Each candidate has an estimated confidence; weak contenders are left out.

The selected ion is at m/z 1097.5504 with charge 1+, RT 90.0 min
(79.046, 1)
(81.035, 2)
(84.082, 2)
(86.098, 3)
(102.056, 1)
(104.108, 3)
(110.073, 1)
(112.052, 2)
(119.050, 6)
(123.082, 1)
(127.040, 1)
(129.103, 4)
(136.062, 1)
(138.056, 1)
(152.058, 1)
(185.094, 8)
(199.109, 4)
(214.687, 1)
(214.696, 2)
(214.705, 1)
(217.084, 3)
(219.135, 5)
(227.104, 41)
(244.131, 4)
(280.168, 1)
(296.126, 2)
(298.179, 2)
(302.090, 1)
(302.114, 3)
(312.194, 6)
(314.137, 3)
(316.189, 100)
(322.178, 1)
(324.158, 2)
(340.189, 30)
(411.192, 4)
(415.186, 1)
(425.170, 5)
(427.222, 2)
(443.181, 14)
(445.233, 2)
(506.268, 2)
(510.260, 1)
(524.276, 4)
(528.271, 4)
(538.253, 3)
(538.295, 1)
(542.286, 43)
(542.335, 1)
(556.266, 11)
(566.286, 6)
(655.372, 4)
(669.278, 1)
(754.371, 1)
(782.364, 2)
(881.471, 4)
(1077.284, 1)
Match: SEPEIPEPSL (confident, 99%)
Monoisotopic mass: 1096.5288 Da | Precursor error: +13.0 ppm | Intensity explained: 83% | Backbone bonds with an ion: 7 of 9 | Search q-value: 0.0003 | Source protein: Tastin (TROAP, Q12815) | Order not fixed by the main ion series: S1-E2, S9-L10
Fragment annotation:
L/I immonium: 86.098
E immonium: 102.056
int(PS): 185.094
int(EP-CO): 199.109
b2: 217.084
y2: 219.135
int(EP): 227.104
y3-H2O: 298.179
b3: 314.137
y3: 316.189
int(PEI-H2O): 322.178
int(PEP): 324.158
int(PEI): 340.189
int(PEPS): 411.192
a4: 415.186
y4-H2O: 427.222
b4: 443.181
y4: 445.233
y5-H2O: 524.276
a5: 528.271
b5-H2O: 538.253
y5: 542.286
b5: 556.266
int(PEIPE): 566.286
y6: 655.372
a7: 754.371
b7: 782.364
y8: 881.471

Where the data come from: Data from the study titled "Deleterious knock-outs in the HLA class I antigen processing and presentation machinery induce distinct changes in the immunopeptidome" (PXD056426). The sample material stems from Homo sapiens. Conditions of this sample: strain: HAP1; material: cultured cells; extract: HLA class I immunopeptides (W6/32 immunoprecipitation). Note that the peptides were measured with no protease digestion. Acquired on Q Exactive HF with HCD.